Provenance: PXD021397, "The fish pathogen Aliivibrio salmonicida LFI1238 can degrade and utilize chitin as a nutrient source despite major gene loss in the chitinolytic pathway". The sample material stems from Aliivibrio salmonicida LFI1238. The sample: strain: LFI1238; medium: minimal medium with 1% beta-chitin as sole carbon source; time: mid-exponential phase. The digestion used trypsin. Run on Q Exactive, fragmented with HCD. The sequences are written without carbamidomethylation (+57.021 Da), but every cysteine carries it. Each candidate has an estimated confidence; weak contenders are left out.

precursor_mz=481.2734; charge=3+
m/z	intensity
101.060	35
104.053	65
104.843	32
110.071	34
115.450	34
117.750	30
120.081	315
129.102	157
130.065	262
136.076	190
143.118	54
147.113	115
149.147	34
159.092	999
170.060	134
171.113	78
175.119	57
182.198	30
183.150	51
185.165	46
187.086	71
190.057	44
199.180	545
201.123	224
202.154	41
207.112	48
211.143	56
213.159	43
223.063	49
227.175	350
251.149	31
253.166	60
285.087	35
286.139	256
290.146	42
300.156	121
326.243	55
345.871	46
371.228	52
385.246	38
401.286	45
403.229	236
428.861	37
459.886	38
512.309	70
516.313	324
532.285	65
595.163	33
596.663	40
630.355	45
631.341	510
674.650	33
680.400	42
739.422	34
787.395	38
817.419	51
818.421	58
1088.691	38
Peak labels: 290.15 -> y2 | 403.23 -> y3 | 516.31 -> y4 | 631.34 -> y5 | 817.42 -> y6 | 227.18 -> b2 | 326.24 -> b3 | 512.31 -> b5 | 199.18 -> a2 | 143.12 -> internal VA-CO | 171.11 -> internal VA | 185.17 -> internal IV-CO | 213.16 -> internal IV | 286.14 -> internal VAD | 300.16 -> internal ADL | 159.09 -> immonium W
Plausible peptides:
1) IIVADLWDLLRN[Deamidated] 99%
Modified residues: deamidation on N12; Molecular formula: C67H108N16O19; Calculated mass: 1440.7977 Da; Mass error: +0.5 ppm; Matched intensity: 56%; Backbone bonds with an ion: 8 of 11; Protein: YfcL protein (VSAL_I2172, B6EII7); Observed mass: 1440.798 Da